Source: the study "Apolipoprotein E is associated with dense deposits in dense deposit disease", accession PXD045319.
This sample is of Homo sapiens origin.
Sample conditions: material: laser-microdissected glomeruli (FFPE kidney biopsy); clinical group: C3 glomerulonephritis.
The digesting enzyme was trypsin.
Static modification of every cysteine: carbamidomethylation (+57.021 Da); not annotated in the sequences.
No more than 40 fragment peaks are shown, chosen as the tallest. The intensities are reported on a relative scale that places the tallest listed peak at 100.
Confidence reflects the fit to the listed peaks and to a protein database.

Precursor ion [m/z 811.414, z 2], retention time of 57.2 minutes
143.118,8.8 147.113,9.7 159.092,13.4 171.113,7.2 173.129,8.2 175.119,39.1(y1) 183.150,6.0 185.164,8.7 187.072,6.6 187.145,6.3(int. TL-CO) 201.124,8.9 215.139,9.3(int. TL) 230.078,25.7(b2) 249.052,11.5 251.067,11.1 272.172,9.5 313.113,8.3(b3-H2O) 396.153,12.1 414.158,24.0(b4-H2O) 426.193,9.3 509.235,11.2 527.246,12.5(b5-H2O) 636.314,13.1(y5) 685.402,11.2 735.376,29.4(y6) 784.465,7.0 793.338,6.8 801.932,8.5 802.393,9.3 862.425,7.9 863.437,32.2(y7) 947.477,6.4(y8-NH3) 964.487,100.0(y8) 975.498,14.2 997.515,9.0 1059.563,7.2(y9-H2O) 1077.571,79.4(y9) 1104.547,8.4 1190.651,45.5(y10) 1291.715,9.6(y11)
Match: DNTTLLTQVQTTMR [0.99]
Modifications: none
Formula: C66H116N20O25S
Monoisotopic mass: 1620.8141 Da
Share of listed intensity explained: 67%
Bond coverage: 9 of 13
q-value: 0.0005
Species: Homo sapiens